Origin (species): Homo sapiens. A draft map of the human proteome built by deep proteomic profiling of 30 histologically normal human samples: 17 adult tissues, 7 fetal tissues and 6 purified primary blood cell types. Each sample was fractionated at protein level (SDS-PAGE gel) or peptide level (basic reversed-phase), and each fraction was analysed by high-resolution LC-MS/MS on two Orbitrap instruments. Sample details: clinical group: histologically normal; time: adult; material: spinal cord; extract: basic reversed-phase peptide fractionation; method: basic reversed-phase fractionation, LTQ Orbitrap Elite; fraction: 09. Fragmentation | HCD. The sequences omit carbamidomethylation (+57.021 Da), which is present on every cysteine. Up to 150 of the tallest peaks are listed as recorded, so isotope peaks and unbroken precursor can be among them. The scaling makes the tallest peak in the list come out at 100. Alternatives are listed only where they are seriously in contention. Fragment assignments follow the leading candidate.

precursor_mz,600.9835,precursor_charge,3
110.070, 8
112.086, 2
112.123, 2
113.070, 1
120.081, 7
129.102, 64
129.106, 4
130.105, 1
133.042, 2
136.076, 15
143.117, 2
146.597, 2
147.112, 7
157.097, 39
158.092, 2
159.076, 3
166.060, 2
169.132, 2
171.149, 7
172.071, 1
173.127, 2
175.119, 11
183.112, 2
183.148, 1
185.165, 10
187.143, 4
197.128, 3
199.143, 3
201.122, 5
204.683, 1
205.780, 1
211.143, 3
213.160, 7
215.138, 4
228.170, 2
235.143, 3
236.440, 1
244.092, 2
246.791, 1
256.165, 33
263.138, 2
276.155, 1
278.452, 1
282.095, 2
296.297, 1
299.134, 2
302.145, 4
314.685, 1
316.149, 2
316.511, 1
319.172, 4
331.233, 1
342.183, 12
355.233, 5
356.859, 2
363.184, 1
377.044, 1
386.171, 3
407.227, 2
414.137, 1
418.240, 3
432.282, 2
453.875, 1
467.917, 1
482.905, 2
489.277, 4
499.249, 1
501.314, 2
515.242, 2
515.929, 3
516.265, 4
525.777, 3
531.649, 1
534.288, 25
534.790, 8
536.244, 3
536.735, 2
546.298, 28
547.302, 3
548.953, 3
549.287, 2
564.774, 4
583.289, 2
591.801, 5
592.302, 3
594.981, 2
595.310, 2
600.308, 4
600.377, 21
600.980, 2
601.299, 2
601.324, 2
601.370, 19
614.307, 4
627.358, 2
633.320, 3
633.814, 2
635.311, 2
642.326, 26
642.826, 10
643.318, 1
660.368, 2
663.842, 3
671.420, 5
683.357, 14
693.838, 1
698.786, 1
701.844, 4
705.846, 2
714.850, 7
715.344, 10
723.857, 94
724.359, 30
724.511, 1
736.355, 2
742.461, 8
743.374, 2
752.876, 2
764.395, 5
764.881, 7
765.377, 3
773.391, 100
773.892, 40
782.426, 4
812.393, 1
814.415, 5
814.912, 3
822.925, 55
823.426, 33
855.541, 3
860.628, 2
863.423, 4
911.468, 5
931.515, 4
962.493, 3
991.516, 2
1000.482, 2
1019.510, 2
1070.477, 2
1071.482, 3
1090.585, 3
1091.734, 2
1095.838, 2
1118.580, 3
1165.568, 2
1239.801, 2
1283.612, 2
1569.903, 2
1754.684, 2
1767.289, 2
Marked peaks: 175.119 is y1 +R | 319.172 is y3 +GS | 418.240 is y4 +V | 489.277 is y5 +A | 546.298 is y6 +G | 683.357 is y7 +H | 342.183 is y7^2 | 782.426 is y8 +V | 911.468 is y9 +E | 534.288 is y10^2 +R | 591.801 is y11^2 +D | 642.326 is y12^2 +T | 723.857 is y13^2 +Y | 482.905 is y13^3 | 773.391 is y14^2 +V | 515.929 is y14^3 | 822.925 is y15^2 +V | 548.953 is y15^3 | 157.097 is b1 +(+43.01)-I | 256.165 is b2 +V | 355.233 is b3 +V | 1019.510 is b8 | 1118.580 is b9 +V | 158.092 is y1-NH3 | 302.145 is y3-NH3 | 525.777 is y10-NH3^2 | 1165.568 is y11-NH3 | 583.289 is y11-NH3^2 | 633.320 is y12-H2O^2 | 633.814 is y12-NH3^2 | 714.850 is y13-H2O^2 | 715.344 is y13-NH3^2 | 764.881 is y14-NH3^2 | 814.415 is y15-NH3^2 | 129.102 is a1 | 228.170 is a2 | 991.516 is a8 | 1090.585 is a9 | 594.981 is precursor-H2O^3 | 600.980 is precursor^3 | 171.149 is internal-VV-CO | 199.143 is internal-VV | 235.143 is internal-VY-CO | 263.138 is internal-VY | 536.244 is internal-YTDR | 110.070 is immonium H | 112.086 is immonium R-NH3 | 136.076 is immonium Y | 130.105 is a1 M+1 | 516.265 is y14^3 M+1 | 534.790 is y10^2 M+1 | 547.302 is y6 M+1 | 549.287 is y15^3 M+1 | 592.302 is y11^2 M+1 | 595.310 is precursor-H2O^3 M+1 | 642.826 is y12^2 M+1 | 724.359 is y13^2 M+1 | 765.377 is y14-NH3^2 M+1 | 773.892 is y14^2 M+1 | 814.912 is y15-NH3^2 M+1 | 823.426 is y15^2 M+1
Peptide call: (+43.01)-IVVYTDREVHGAVGSR
Certainty: very strong, 99%
Mods: carbamylation on the N-terminus
Theoretical neutral mass: 1799.9278 Da
Organism: Homo sapiens
Observed mass: 1799.929 Da